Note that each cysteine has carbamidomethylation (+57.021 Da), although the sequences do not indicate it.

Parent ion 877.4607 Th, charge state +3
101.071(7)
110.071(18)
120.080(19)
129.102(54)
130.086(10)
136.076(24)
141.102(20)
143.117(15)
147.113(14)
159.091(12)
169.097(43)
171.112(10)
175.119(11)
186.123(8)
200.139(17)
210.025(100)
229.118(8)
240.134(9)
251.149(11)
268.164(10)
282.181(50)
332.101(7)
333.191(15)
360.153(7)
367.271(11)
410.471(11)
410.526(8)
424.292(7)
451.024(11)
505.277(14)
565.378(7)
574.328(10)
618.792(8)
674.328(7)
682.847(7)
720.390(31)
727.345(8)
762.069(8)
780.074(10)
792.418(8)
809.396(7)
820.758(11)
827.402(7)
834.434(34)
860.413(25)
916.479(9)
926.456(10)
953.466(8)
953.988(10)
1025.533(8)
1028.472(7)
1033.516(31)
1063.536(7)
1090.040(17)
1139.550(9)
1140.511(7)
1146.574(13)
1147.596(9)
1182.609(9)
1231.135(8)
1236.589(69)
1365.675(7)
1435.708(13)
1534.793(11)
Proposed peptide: VAPALICGNTVVAKPSEMTSVTAWK (confidence 99%)
Modifications: only the fixed ones | Chemical formula: C116H192N30O35S2 | Calculated monoisotopic mass: 2629.3608 Da | Intensity explained: 44% | Cleavages seen: 14 of 24 | Precursor neutral mass: 2629.360 Da | Order taken from the database: V1-A2, C7-V11, S16-M18, T19-V21, T22-A23
Annotation:
1236.59,y11
129.10,y1-H2O
282.18,int. PAL
1033.52,y19^2+
1090.04,y20^2+
143.12,a2
333.19,y2
147.11,y1
505.28,y4
1435.71,y13
1146.57,y21^2+
159.09,imm W
820.76,y23^3+
1534.79,y14
268.16,b3
130.09,y1-NH3
171.11,b2
916.48,y17-NH3^2+
1139.55,y10
240.13,int. APA
618.79,y11^2+
792.42,y7
565.38,b6
682.85,y12^2+
1063.54,b21^2+
332.10,int. CGN
674.33,y12-NH3^2+

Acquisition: This sample is of Dreissena rostriformis bugensis origin. Digestion enzyme: trypsin. These spectra were measured on Q Exactive HF-X.